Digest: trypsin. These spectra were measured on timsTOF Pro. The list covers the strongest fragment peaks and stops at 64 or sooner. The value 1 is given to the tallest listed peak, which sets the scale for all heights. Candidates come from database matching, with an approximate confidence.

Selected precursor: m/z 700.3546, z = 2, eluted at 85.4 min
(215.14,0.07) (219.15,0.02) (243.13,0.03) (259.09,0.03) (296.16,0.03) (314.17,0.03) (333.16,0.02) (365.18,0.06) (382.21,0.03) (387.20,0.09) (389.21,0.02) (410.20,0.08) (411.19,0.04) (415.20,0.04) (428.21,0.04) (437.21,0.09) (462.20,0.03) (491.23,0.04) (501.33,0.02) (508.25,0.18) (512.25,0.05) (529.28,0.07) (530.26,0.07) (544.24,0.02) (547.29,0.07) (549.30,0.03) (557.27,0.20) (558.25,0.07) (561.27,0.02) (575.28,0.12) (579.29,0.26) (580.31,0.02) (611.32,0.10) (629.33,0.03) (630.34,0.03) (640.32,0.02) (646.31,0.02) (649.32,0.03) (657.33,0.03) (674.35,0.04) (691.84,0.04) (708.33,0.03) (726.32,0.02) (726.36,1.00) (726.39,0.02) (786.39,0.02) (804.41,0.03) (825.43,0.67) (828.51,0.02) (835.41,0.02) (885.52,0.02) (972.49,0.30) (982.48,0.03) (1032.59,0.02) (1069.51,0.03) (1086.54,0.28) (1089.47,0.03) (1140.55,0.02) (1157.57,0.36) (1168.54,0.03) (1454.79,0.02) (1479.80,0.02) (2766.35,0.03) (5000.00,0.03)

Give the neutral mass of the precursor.
The neutral mass is 1398.695 Da, from (m/z − 1.00728) × 2.

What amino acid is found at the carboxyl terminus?
R, arginine.

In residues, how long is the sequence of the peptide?
Number of residues: 12.

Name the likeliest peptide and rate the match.
EIANFVFAAFDR, probability 99%

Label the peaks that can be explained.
{"a2": 215.14, "b2": 243.13, "b3-H2O": 296.16, "b3": 314.17, "internal-ANF": 333.16, "b4-H2O": 410.20, "b4-NH3": 411.19, "b4": 428.21, "y3": 437.21, "y4-NH3": 491.23, "y4": 508.25, "a5": 547.29, "b5-H2O": 557.27, "b5-NH3": 558.25, "b5": 575.28, "y5": 579.29, "b6-NH3": 657.33, "b6": 674.35, "p-NH3++": 691.84, "y6": 726.36, "y7": 825.43, "y8": 972.49, "y9-NH3": 1069.51, "y9": 1086.54, "y10-NH3": 1140.55, "y10": 1157.57}

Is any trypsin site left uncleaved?
There are none.

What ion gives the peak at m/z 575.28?
m/z 575.28 is labelled b5, which refers to the first 5 residues (EIANF), charge 1+.

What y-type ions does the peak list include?
y3, y4, y5, y6, y7, y8, y9 and y10.